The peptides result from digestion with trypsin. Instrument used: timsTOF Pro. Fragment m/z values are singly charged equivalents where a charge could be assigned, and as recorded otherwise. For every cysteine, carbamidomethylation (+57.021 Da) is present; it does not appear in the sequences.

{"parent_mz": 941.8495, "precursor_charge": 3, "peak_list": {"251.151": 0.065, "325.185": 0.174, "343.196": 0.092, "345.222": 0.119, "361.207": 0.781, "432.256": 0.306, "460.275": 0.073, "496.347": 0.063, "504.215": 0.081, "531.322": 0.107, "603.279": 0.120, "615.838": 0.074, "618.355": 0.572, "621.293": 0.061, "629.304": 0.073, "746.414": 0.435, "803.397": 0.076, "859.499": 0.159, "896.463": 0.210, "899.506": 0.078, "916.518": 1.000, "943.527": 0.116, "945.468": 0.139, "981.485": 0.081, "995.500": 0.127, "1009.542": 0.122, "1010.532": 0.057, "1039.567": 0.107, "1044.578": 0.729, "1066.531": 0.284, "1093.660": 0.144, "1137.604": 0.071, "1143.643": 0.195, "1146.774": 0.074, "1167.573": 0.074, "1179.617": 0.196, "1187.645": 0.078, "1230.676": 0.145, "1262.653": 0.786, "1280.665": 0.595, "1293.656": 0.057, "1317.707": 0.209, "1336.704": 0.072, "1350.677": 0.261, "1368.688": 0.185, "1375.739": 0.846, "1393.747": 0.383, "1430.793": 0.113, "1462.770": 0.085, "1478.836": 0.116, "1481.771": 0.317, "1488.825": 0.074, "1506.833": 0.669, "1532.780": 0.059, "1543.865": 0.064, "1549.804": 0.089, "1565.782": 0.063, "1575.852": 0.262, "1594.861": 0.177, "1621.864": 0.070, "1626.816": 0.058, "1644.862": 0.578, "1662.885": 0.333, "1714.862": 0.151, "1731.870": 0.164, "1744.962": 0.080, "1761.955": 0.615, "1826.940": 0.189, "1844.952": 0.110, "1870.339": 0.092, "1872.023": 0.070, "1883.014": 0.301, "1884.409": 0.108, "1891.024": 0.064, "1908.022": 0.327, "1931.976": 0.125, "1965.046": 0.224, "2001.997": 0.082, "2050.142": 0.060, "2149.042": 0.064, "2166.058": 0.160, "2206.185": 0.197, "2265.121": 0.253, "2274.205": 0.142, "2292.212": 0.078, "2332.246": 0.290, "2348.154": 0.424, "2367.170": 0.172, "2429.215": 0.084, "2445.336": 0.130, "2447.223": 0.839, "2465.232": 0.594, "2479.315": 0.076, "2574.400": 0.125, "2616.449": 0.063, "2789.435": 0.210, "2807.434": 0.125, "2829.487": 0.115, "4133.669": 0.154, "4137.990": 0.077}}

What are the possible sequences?
LHPSSSLCLALTLLSSVQGLQSVSGLR
How sure: 99%

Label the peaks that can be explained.
251.151 b2+ | 345.222 y3+ | 432.256 y4+ | 531.322 y5+ | 615.838 y12++ | 618.355 y6+ | 746.414 y7+ | 859.499 y8+ | 916.518 y9+ | 995.500 b9+ | 1039.567 b20++ | 1044.578 y10+ | 1066.531 b10+ | 1143.643 y11+ | 1179.617 b11+ | 1187.645 b23-H2O++ | 1230.676 y12+ | 1262.653 b12-H2O+ | 1280.665 b12+ | 1317.707 y13+ | 1375.739 b13-H2O+ | 1393.747 b13+ | 1430.793 y14+ | 1478.836 a14+ | 1488.825 b14-H2O+ | 1506.833 b14+ | 1543.865 y15+ | 1575.852 b15-H2O+ | 1662.885 b16-H2O+ | 1761.955 b17-H2O+ | 1908.022 b18+ | 1965.046 b19+ | 2206.185 b21+ | 2479.315 b24+